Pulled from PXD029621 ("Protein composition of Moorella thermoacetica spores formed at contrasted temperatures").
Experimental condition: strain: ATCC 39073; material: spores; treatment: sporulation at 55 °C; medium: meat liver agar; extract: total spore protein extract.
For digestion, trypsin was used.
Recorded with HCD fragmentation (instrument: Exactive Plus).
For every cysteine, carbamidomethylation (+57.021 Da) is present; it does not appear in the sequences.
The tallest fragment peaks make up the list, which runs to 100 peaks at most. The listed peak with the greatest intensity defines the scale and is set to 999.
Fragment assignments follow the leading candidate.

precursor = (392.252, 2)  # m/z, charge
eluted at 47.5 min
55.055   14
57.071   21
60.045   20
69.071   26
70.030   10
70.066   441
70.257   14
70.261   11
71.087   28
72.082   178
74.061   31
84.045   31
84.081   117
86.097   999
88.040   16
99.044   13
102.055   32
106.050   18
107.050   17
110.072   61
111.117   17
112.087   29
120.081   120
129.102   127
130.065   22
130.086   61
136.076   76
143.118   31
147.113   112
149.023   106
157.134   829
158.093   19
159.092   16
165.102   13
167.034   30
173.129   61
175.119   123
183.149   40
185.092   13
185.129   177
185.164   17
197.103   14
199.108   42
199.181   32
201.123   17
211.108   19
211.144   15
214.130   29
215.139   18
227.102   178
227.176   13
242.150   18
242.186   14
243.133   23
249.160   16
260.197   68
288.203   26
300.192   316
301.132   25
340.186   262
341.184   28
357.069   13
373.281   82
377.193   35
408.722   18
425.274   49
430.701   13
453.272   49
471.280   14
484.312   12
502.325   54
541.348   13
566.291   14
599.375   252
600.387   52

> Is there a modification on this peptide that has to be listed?
Nope.

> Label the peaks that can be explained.
L/I immonium at 86.097, a2 at 157.134, P immonium at 70.066, y5 2+ at 300.192, internal LPE at 340.186, y5 at 599.375, internal PE at 227.102, b2 at 185.129, y1-H2O at 129.102, K-NH3 immonium at 84.081, y1 at 147.113, y3 at 373.281, y2 at 260.197, y1-NH3 at 130.086, y4 at 502.325, internal LPEL at 453.272, internal PE-CO at 199.108, internal LP-CO at 183.149, E immonium at 102.055, internal LL-CO at 199.181, E-H2O immonium at 84.045, internal EL at 243.133, internal EL-CO at 215.139, internal LP at 211.144, y2-H2O at 242.186, internal LL at 227.176, y4-H2O at 484.312

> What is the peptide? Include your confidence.
ALPELLK
Estimated confidence: firm
Runners-up: nothing close

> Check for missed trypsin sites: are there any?
No missed cleavages.